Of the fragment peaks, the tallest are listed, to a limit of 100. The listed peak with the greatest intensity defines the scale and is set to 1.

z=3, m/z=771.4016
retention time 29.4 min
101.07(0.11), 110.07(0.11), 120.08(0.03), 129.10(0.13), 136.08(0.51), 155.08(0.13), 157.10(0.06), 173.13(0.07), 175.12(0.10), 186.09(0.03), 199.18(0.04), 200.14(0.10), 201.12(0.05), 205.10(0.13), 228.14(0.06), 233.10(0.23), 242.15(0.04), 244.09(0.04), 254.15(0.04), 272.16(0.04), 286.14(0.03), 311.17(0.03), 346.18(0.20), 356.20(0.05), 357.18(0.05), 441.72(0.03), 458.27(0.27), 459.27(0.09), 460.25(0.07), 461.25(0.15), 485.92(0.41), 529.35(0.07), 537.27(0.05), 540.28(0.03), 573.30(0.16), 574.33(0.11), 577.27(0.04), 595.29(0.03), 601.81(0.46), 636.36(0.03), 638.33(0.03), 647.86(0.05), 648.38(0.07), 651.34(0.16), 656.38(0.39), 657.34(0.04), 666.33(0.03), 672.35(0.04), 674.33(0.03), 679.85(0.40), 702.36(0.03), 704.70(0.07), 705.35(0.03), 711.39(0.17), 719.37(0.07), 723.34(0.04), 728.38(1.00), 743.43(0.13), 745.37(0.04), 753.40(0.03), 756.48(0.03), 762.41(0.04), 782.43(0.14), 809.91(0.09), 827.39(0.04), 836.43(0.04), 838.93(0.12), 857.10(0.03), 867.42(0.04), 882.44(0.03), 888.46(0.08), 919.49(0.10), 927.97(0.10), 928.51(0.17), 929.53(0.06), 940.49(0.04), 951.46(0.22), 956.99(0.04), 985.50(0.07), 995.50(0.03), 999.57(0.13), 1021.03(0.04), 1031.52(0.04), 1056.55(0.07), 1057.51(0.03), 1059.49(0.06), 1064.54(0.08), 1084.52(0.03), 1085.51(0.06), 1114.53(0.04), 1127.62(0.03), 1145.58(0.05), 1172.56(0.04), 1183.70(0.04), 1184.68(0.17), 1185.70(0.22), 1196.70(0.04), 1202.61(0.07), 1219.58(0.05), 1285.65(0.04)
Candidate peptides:
* SIAAGHVGGVILFDRDMDPSVR (0.90)
Mods: none
Mass error: +3.7 ppm
Backbone bonds with an ion: 9 of 21
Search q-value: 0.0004
Protein match: beta-N-acetylhexosaminidase (DVU_2239, Q729V8)
Position in protein: 82-103
Measured neutral mass: 2311.183 Da
Order not fixed by the main ion series: S1-I2, G8-M17, P19-V21
Assigned peaks: 175.12 -> y1 | 458.27 -> y4 | 573.30 -> y5 | 838.93 -> y15²⁺ | 888.46 -> y16²⁺ | 956.99 -> y17²⁺ | 985.50 -> y18²⁺ | 1021.03 -> y19²⁺ | 1056.55 -> y20²⁺ | 704.70 -> y20³⁺ | 201.12 -> b2 | 272.16 -> b3 | 537.27 -> b6 | 636.36 -> b7 | 927.97 -> b18²⁺ | 254.15 -> b3-H2O | 173.13 -> a2 | 110.07 -> immonium H | 120.08 -> immonium F
Apparently also in the isolation window: TMLLQDGDGQILPSHSVSAGLDYPGVGPEHAHLGATGR (5+, m/z 771.59): 233.10 -> b2 | 346.18 -> b3 | 461.25 -> y5 | 574.33 -> y6 | 702.36 -> b6 | 711.39 -> y7 | 782.43 -> y8 | 919.49 -> y9 | 1059.49 -> b10 | 1145.58 -> y11 | 1172.56 -> b11 | 1202.61 -> y12 | 1285.65 -> b12

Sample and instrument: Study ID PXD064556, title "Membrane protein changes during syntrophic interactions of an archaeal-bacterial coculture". The study covers Nitratidesulfovibrio vulgaris str. Hildenborough and Methanococcus maripaludis S2. Conditions of this sample: material: whole cells; medium: CCMA medium, anaerobic, 37 °C; time: stationary phase. The enzyme used for digestion was trypsin. Instrument: Orbitrap Exploris 480, HCD.